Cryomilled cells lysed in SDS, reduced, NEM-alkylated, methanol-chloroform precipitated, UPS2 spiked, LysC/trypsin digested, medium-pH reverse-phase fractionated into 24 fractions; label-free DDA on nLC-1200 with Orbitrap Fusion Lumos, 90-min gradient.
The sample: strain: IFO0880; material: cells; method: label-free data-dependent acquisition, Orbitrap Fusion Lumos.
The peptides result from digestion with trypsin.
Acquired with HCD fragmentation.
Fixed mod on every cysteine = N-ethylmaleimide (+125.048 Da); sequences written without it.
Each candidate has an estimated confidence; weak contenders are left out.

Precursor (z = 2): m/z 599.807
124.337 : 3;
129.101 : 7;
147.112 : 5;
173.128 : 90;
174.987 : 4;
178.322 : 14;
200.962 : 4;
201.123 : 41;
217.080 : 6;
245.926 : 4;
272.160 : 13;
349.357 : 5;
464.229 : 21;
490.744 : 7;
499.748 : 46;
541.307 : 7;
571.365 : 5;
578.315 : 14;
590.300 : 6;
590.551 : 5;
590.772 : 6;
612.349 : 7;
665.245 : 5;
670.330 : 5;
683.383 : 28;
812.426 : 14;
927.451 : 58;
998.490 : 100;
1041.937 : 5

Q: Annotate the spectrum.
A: [(147.112, "y1"), (541.307, "y5"), (612.349, "y6"), (683.383, "y7"), (812.426, "y8"), (927.451, "y9"), (464.229, "y9(2+)"), (998.490, "y10"), (499.748, "y10(2+)"), (201.123, "b2"), (272.160, "b3"), (129.101, "y1-H2O"), (490.744, "y10-H2O(2+)"), (173.128, "a2")]

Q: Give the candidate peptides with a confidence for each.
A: SIADEAASHGLK
Estimated confidence: 99%
Also possible: none in contention

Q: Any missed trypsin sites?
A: Missed sites: 0.